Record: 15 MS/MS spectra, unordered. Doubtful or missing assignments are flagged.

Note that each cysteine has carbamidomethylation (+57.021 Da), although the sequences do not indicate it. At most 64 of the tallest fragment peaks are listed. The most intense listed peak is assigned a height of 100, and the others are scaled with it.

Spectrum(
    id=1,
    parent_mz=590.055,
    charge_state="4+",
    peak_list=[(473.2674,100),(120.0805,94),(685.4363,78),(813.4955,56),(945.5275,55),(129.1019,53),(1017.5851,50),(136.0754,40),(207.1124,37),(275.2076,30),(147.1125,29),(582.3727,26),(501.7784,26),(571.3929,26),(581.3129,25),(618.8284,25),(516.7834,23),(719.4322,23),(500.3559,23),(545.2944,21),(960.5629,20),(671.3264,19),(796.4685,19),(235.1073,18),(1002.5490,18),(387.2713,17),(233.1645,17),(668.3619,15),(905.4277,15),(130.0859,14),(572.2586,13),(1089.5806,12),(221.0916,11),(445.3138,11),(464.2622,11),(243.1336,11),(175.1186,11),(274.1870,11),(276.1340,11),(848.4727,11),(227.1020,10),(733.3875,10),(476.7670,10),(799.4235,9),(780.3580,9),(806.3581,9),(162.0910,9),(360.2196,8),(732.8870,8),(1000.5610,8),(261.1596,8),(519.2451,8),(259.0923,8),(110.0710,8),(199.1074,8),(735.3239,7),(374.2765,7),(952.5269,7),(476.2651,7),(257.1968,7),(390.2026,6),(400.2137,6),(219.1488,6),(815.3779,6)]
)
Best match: none found

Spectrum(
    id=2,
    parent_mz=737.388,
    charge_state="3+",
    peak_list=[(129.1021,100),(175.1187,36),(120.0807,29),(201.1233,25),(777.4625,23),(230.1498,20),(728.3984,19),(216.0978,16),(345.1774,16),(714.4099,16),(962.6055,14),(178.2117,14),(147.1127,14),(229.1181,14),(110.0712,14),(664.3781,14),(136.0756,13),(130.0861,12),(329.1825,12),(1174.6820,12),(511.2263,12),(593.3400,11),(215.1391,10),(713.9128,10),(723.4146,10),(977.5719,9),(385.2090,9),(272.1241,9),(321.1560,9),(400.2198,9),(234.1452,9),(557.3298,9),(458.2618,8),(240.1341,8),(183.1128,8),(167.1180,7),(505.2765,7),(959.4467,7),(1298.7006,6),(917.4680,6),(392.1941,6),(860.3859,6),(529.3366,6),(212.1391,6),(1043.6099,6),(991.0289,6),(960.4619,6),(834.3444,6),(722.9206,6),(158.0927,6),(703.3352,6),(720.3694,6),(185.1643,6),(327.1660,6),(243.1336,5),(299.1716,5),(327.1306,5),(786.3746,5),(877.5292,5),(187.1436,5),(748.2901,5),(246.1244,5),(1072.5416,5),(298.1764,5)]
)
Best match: no peptide assigned

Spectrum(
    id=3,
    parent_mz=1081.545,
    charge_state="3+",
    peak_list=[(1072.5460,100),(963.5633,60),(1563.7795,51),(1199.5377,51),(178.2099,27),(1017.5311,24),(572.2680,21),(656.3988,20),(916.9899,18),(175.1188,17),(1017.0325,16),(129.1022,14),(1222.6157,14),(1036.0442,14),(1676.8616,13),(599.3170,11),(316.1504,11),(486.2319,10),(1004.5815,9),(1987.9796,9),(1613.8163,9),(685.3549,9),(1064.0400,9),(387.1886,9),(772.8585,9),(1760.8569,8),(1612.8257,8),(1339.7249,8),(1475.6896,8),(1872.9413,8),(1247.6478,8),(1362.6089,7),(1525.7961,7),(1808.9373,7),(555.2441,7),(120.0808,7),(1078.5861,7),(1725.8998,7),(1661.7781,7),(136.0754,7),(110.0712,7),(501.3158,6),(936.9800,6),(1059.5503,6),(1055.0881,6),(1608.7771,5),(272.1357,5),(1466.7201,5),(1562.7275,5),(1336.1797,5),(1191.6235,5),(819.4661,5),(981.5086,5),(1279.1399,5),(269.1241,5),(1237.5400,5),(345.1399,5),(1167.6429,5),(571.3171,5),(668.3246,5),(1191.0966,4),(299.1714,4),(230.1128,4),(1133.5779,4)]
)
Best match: none found

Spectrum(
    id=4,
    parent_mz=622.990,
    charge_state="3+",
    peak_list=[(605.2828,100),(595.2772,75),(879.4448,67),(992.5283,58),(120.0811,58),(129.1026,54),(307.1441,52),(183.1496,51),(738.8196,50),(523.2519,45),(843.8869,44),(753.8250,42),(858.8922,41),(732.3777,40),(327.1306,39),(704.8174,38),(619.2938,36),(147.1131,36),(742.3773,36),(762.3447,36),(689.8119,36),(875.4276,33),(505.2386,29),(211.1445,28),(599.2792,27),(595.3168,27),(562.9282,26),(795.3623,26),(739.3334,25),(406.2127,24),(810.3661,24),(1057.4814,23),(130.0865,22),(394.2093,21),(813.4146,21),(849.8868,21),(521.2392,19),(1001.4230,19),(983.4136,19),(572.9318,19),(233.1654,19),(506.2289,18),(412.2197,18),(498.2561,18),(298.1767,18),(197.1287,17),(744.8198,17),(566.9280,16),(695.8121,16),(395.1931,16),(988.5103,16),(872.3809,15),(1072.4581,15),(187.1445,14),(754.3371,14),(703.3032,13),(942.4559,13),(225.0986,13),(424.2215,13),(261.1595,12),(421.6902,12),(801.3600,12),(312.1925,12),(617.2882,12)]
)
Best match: unidentified

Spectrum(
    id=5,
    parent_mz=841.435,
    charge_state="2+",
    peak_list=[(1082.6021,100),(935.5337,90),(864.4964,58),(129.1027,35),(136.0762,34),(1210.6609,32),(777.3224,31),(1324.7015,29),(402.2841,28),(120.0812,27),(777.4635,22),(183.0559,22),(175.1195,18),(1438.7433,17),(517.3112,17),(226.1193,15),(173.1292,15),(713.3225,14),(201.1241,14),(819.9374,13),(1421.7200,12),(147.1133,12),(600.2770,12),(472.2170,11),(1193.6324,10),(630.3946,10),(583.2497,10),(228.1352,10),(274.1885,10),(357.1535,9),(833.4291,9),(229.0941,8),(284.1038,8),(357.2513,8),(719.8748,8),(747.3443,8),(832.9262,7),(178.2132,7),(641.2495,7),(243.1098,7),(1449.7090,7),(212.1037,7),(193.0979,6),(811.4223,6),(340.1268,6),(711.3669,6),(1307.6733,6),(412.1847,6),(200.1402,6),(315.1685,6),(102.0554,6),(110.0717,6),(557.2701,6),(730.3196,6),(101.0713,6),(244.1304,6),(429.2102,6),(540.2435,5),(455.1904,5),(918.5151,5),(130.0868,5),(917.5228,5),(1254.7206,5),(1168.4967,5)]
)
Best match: [Acetyl]-SLN[Deamidated]NQFASFIDKVR
Estimated confidence: 90%
PTMs: acetylation on the N-terminus and deamidation on N3; Explained intensity: 55%; Backbone bonds with an ion: 11 of 13
Explained peaks: [(1082.6021, "y9"), (935.5337, "y8"), (864.4964, "y7"), (1210.6609, "y10"), (1324.7015, "y11"), (402.2841, "y3"), (120.0812, "F immonium"), (777.4635, "y6"), (175.1195, "y1"), (517.3112, "y4"), (1421.7200, "y12-H2O"), (1193.6324, "y10-NH3"), (630.3946, "y5"), (274.1885, "y2"), (833.4291, "precursor-NH3^2 13C"), (832.9262, "precursor-NH3^2"), (243.1098, "internal-NQ"), (711.3669, "y12-H2O^2"), (1307.6733, "y11-NH3"), (102.0554, "a1"), (101.0713, "Q immonium"), (244.1304, "internal-DK"), (918.5151, "y8-NH3"), (917.5228, "y8-H2O")]

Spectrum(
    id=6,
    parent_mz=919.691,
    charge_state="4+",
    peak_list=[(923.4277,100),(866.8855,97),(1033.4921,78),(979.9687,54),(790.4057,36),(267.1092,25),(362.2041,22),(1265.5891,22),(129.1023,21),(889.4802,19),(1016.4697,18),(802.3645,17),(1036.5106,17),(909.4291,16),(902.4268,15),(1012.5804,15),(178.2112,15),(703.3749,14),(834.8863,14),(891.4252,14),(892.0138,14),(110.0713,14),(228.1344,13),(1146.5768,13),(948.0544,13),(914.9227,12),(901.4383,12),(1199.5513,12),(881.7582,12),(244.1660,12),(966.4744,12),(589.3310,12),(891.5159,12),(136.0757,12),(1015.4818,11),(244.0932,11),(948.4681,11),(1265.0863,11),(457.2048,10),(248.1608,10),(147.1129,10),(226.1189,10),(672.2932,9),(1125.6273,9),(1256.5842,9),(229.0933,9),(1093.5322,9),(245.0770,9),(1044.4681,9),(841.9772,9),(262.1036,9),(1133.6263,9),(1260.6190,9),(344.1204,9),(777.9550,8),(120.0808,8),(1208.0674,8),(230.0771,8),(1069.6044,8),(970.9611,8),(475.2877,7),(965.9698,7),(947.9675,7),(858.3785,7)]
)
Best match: HELM[Oxidation]STNNEDRFLEIILNNDNINESNNLNTK via the M+1 peak
Estimated confidence: 80%
Explained peaks: [(923.4277, "b15^2"), (866.8855, "b14^2"), (1033.4921, "y9"), (979.9687, "b16^2"), (790.4057, "y7"), (267.1092, "b2"), (362.2041, "y3"), (1265.5891, "b21^2 13C"), (129.1023, "y1-H2O"), (1016.4697, "y9-NH3"), (802.3645, "b13^2"), (1036.5106, "b17^2"), (902.4268, "y8-NH3"), (703.3749, "y6"), (110.0713, "H immonium"), (228.1344, "internal-LN"), (1146.5768, "y10"), (901.4383, "y8-H2O"), (1199.5513, "b20-NH3^2"), (589.3310, "y5"), (1015.4818, "y9-H2O"), (244.0932, "internal-NE"), (1265.0863, "b21^2"), (457.2048, "internal-LNND"), (248.1608, "y2"), (147.1129, "y1"), (672.2932, "b11^2"), (1256.5842, "b21-NH3^2"), (229.0933, "internal-NN"), (1093.5322, "b18^2"), (245.0770, "internal-ED"), (1260.6190, "y11"), (344.1204, "internal-NND"), (120.0808, "F immonium"), (1208.0674, "b20^2"), (230.0771, "internal-ND"), (970.9611, "b16-H2O^2"), (475.2877, "y4"), (858.3785, "b14-NH3^2")]

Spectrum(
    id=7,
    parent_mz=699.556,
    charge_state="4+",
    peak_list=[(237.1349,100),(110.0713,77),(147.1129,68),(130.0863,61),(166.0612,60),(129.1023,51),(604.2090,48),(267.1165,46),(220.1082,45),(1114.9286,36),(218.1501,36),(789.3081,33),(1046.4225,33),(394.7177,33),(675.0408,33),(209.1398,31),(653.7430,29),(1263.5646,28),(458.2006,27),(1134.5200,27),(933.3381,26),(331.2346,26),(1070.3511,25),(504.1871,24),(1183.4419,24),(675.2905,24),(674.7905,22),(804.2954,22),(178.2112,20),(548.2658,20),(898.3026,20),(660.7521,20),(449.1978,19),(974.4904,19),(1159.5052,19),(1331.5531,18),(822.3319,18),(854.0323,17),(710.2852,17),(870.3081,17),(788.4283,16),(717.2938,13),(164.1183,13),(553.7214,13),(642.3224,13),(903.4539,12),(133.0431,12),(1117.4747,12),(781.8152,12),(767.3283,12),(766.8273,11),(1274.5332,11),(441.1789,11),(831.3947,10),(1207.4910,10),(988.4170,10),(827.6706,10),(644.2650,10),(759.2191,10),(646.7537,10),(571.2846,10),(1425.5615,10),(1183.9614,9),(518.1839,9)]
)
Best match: KVHT[Phospho]ECCHGDLLECADDRADLAK via the M+2 peak
Estimated confidence: 90%
PTMs: phosphorylation on T4; Explained intensity: 33%; Backbone bonds with an ion: 10 of 22
Explained peaks: [(110.0713, "H immonium"), (147.1129, "y1"), (130.0863, "y1-NH3"), (129.1023, "y1-H2O"), (218.1501, "y2"), (394.7177, "y7^2"), (1263.5646, "y11"), (458.2006, "internal-ADDR"), (1134.5200, "y10"), (331.2346, "y3"), (675.2905, "b5"), (974.4904, "y9"), (788.4283, "y7"), (903.4539, "y8"), (133.0431, "C(cam) immonium"), (831.3947, "y15^2")]

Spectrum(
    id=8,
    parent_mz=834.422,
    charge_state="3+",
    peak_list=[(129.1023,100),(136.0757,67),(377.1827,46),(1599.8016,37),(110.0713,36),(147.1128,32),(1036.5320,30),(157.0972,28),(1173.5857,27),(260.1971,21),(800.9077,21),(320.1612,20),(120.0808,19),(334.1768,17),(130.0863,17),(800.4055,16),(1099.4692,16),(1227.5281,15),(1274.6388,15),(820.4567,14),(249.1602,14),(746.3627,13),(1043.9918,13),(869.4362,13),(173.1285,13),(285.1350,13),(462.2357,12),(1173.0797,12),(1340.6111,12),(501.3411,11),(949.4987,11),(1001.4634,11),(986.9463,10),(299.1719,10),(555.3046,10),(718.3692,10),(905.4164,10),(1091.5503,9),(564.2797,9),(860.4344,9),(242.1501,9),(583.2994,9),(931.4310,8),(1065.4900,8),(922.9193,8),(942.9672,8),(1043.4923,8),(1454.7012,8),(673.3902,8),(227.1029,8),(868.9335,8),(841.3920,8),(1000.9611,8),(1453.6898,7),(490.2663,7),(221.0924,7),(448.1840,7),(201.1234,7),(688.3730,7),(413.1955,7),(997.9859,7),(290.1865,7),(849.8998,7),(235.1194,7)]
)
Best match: [Acetyl]-IYGLQFHPEVTHSEFGDQILK via the M+1 peak
Estimated confidence: 99%
PTMs: acetylation on the N-terminus; Explained intensity: 66%; Backbone bonds with an ion: 14 of 20
Explained peaks: [(129.1023, "y1-H2O"), (136.0757, "Y immonium"), (1599.8016, "y14"), (110.0713, "H immonium"), (147.1128, "y1"), (1036.5320, "y9"), (1173.5857, "y10"), (260.1971, "y2"), (800.9077, "y14^2 13C"), (120.0808, "F immonium"), (334.1768, "internal-YGL"), (130.0863, "y1-NH3"), (800.4055, "y14^2"), (1274.6388, "y11"), (820.4567, "y7"), (869.4362, "y15^2 13C"), (173.1285, "internal-VT-CO"), (285.1350, "internal-FH"), (462.2357, "internal-YGLQ"), (1173.0797, "y20^2"), (501.3411, "y4"), (949.4987, "y8"), (299.1719, "internal-GLQ"), (1091.5503, "y19^2"), (564.2797, "b9^2"), (242.1501, "internal-LQ"), (673.3902, "y6"), (227.1029, "internal-PE"), (868.9335, "y15^2"), (221.0924, "internal-YG"), (448.1840, "internal-FGDQ"), (201.1234, "internal-VT"), (413.1955, "internal-QFH"), (997.9859, "y17-NH3^2"), (235.1194, "internal-HP")]

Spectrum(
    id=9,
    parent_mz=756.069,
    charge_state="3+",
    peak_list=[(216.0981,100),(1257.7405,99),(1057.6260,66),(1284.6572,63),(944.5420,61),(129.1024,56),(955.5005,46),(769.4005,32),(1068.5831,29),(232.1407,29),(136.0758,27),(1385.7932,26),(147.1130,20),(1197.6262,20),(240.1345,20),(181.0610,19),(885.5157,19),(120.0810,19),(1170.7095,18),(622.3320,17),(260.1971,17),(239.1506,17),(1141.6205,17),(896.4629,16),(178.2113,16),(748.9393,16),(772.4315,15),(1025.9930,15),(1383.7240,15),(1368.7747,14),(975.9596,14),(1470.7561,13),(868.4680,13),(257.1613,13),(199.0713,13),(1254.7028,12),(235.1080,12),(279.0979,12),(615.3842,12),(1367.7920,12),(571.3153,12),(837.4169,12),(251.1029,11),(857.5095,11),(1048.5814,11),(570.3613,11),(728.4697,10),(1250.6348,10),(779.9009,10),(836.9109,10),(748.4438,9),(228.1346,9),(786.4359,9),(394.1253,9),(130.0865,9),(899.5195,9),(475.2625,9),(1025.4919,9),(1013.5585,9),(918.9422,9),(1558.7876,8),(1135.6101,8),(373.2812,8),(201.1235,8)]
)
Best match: not identified

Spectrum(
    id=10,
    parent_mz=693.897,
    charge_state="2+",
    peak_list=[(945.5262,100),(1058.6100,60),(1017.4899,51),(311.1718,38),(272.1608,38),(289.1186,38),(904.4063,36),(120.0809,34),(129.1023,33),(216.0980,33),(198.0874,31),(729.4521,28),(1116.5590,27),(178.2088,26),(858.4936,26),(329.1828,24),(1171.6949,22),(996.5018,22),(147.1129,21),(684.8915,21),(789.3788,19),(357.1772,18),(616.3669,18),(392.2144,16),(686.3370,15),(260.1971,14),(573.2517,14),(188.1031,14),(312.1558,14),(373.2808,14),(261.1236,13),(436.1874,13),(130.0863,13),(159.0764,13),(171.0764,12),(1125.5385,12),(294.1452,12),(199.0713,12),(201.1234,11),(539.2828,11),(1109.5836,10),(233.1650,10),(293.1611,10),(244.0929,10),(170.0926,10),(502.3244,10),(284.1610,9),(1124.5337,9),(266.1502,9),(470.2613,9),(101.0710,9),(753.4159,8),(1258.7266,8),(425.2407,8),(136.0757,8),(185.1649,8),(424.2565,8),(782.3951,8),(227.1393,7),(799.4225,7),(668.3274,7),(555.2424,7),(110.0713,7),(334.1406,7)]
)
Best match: QSILSELNQ[Deamidated]LLK
Estimated confidence: 75%
Competing matches: QSILSELN[Deamidated]QLLK, 20%
Explained peaks (top candidate): [(945.5262, "y8"), (1058.6100, "y9"), (311.1718, "b3-H2O"), (129.1023, "y1-H2O"), (216.0980, "b2"), (198.0874, "b2-H2O"), (729.4521, "y6"), (858.4936, "y7"), (329.1828, "b3"), (1171.6949, "y10"), (996.5018, "b9-H2O"), (147.1129, "y1"), (684.8915, "precursor-H2O^2"), (357.1772, "internal-ELN"), (616.3669, "y5"), (260.1971, "y2"), (188.1031, "a2"), (312.1558, "b3-NH3"), (373.2808, "y3"), (130.0863, "y1-NH3"), (199.0713, "b2-NH3"), (201.1234, "internal-SI"), (1109.5836, "b10-H2O"), (244.0929, "internal-NQ[Deamidated]"), (502.3244, "y4"), (470.2613, "internal-LNQ[Deamidated]L"), (101.0710, "a1"), (753.4159, "b7-H2O"), (1258.7266, "y11"), (425.2407, "b4-NH3"), (424.2565, "b4-H2O")]

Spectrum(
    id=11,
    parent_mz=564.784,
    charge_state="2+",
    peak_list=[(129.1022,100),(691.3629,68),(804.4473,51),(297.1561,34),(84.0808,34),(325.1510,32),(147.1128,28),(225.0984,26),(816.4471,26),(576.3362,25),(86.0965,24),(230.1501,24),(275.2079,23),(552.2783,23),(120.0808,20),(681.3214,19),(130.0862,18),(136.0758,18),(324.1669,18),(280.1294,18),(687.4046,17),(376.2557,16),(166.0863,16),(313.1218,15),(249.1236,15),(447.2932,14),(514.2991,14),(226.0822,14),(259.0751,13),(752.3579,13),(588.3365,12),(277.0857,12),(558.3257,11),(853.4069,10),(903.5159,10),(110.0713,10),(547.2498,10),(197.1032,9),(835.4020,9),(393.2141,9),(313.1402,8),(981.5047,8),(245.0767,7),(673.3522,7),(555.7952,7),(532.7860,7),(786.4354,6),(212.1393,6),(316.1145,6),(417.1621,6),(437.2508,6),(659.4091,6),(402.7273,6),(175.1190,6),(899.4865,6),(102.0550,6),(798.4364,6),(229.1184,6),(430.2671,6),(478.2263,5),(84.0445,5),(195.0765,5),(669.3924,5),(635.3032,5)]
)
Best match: KTTVTGVEM[Oxidation]F
Estimated confidence: 99%
PTMs: oxidation on M9; Explained intensity: 23%; Backbone bonds with an ion: 6 of 9
Explained peaks: [(84.0808, "K-NH3 immonium"), (816.4471, "b8"), (230.1501, "b2"), (120.0808, "F immonium"), (687.4046, "b7"), (166.0863, "y1"), (313.1218, "y2"), (249.1236, "y2-CH4SO"), (588.3365, "b6"), (532.7860, "precursor-CH4SO^2"), (212.1393, "b2-H2O"), (659.4091, "a7"), (899.4865, "b9-CH4SO"), (102.0550, "E immonium"), (798.4364, "b8-H2O"), (430.2671, "b4"), (84.0445, "E-H2O immonium"), (669.3924, "b7-H2O"), (635.3032, "y6-CH4SO")]

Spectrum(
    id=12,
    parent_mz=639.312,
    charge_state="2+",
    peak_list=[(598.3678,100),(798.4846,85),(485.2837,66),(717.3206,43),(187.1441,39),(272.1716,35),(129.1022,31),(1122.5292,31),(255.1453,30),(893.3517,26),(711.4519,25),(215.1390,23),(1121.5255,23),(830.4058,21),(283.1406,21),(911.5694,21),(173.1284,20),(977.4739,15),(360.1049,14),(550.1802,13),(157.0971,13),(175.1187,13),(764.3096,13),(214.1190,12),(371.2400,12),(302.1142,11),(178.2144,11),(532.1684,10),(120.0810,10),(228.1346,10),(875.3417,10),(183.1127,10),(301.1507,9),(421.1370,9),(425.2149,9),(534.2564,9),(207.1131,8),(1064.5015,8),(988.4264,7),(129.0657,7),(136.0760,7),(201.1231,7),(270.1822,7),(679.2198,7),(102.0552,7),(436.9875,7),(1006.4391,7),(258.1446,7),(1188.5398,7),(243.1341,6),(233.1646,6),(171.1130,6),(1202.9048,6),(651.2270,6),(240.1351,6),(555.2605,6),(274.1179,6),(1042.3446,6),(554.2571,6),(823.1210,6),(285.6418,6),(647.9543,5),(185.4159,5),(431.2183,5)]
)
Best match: [Acetyl]-LGSFLYEYSR via the M+1 peak
Estimated confidence: 99%
PTMs: acetylation on the N-terminus; Explained intensity: 19%; Backbone bonds with an ion: 8 of 9
Explained peaks: [(717.3206, "y5"), (1122.5292, "y9 13C"), (1121.5255, "y9"), (830.4058, "y6"), (977.4739, "y7"), (175.1187, "y1"), (120.0810, "F immonium"), (425.2149, "y3"), (1064.5015, "y8"), (136.0760, "Y immonium"), (102.0552, "E immonium"), (555.2605, "y4 13C"), (554.2571, "y4")]

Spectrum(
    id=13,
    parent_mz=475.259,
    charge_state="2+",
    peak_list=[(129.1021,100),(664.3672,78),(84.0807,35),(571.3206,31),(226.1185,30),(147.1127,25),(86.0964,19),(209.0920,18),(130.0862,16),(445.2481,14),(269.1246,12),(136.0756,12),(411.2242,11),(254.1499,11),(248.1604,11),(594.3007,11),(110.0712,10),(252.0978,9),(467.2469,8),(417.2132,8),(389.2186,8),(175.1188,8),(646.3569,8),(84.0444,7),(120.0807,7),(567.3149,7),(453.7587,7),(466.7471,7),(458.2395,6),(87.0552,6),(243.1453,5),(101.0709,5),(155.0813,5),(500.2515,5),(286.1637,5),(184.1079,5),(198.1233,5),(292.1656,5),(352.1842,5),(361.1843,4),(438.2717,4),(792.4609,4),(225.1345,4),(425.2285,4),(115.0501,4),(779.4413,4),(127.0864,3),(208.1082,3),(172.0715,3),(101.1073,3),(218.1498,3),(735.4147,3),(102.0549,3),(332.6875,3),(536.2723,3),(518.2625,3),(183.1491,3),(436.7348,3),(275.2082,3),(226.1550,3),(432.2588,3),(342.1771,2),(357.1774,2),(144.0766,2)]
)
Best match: [Acetyl]-NKPGVYTK via the M+1 peak
Estimated confidence: 65%
Competing matches: [Acetyl]-N[Deamidated]KPGVYTK, 20%
Explained peaks (top candidate): [(129.1021, "y1-H2O"), (664.3672, "y6"), (84.0807, "K-NH3 immonium"), (147.1127, "y1"), (130.0862, "y1-NH3"), (136.0756, "Y immonium"), (411.2242, "y3"), (254.1499, "internal-PGV"), (248.1604, "y2"), (417.2132, "internal-PGVY"), (646.3569, "y6-H2O"), (567.3149, "y5"), (87.0552, "N immonium"), (792.4609, "y7"), (101.1073, "K immonium"), (332.6875, "y6^2"), (518.2625, "internal-PGVYT"), (342.1771, "b6-H2O^2")]

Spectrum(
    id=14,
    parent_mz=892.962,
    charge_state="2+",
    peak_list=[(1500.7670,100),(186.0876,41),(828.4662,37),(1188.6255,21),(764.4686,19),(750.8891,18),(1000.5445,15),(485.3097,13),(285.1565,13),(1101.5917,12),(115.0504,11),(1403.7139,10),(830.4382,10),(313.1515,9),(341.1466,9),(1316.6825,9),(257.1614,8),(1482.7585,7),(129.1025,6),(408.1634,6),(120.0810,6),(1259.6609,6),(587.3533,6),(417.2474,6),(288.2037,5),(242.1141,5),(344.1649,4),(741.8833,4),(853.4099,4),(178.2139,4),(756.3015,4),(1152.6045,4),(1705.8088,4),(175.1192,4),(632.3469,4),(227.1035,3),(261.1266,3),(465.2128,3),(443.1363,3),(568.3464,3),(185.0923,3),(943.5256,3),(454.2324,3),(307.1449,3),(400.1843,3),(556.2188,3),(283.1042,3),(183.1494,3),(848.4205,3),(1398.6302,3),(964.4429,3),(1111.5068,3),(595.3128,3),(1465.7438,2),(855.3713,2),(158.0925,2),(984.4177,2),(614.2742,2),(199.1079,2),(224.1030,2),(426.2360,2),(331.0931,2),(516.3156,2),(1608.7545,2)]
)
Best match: [Acetyl]-AAVPSGASTGINEAVELR via the M+1 peak
Estimated confidence: 99%
PTMs: acetylation on the N-terminus; Explained intensity: 53%; Backbone bonds with an ion: 15 of 17
Explained peaks: [(1500.7670, "y15"), (1188.6255, "y11"), (750.8891, "y15^2"), (1000.5445, "y9"), (285.1565, "internal-GIN"), (1101.5917, "y10"), (1403.7139, "y14"), (830.4382, "y7"), (313.1515, "internal-PSGA"), (1316.6825, "y13"), (1482.7585, "y15-H2O"), (1259.6609, "y12"), (587.3533, "y5"), (417.2474, "y3"), (288.2037, "y2"), (242.1141, "internal-PSG"), (741.8833, "y15-H2O^2"), (175.1192, "y1"), (185.0923, "b2"), (943.5256, "y8"), (400.1843, "internal-PSGAS"), (158.0925, "y1-NH3"), (224.1030, "internal-PSG-H2O"), (516.3156, "y4")]

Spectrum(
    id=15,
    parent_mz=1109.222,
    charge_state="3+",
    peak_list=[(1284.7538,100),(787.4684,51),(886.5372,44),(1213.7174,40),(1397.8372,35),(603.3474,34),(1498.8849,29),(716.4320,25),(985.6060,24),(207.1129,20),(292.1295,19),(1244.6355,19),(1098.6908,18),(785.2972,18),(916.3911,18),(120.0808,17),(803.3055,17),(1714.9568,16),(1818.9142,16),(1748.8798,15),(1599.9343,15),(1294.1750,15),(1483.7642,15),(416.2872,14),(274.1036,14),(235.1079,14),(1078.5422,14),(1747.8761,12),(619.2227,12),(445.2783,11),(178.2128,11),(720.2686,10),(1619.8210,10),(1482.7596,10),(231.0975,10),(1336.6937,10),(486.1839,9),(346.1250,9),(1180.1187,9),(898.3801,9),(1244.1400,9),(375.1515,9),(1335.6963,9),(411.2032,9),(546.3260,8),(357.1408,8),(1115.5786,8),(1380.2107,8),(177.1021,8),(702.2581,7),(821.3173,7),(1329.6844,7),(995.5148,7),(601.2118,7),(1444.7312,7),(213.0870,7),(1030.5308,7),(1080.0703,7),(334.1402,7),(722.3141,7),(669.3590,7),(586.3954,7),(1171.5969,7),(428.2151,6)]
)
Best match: not identified

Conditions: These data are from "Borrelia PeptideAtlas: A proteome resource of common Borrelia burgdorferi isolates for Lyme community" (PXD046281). Species: Borreliella burgdorferi. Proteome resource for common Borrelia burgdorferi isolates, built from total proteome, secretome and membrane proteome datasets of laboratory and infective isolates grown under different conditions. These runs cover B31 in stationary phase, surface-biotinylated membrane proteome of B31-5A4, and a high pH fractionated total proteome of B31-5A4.